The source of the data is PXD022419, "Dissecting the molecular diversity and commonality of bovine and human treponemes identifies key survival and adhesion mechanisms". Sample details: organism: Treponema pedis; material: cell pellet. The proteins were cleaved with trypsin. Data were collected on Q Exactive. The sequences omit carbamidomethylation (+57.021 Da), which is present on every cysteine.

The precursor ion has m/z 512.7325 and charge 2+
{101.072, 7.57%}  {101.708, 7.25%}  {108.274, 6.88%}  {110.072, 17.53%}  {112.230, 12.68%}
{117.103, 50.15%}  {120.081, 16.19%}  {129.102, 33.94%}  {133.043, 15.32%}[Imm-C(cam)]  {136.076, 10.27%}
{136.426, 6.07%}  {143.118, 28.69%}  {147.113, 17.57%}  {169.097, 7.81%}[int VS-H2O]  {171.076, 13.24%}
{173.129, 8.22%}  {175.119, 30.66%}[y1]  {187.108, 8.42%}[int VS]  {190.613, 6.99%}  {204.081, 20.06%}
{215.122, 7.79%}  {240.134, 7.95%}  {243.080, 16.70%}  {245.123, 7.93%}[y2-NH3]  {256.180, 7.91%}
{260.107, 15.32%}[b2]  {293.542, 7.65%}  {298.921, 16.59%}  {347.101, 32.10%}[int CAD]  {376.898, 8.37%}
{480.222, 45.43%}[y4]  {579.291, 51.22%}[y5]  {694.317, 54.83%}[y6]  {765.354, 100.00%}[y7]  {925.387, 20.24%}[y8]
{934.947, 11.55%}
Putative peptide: VCADVSMSR
Probability correct: 0.99
Mass error: +2.6 ppm
Matched intensity: 53%
Order not fixed by the main ion series: S6-S8